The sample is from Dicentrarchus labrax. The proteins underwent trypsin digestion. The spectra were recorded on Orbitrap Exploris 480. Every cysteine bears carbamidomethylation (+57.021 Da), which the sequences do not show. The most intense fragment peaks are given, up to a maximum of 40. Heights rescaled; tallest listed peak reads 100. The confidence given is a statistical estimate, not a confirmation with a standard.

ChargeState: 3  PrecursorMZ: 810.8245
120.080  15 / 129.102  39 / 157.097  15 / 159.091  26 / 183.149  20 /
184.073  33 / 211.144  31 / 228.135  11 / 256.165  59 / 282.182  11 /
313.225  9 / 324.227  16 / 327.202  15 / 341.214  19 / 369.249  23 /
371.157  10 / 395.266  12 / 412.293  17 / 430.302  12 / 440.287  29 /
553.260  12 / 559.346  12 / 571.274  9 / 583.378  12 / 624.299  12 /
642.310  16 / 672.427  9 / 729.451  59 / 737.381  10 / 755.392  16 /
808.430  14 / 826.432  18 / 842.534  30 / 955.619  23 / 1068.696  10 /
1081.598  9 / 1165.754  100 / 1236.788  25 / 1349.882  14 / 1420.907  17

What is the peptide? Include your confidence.
GVVLAPDGTTVALAPLLLGIELGLK, confident

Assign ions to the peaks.
1165.754 = y11+, 729.451 = y7+, 256.165 = b3+, 129.102 = a2+, 211.144 = int PL, 842.534 = y8+, 440.287 = b5+, 1236.788 = y12+, 955.619 = y9+, 369.249 = b4+, 183.149 = int PL-CO, 412.293 = y4-H2O+, 1420.907 = y14+, 324.227 = int PLL, 157.097 = b2+, 1349.882 = y13+, 583.378 = y11++, 559.346 = y5+, 430.302 = y4+, 395.266 = int LAPL, 282.182 = int LAP, 1068.696 = y10+, 371.157 = int PDGT, 1081.598 = b12+, 571.274 = int PDGTTV, 672.427 = y6+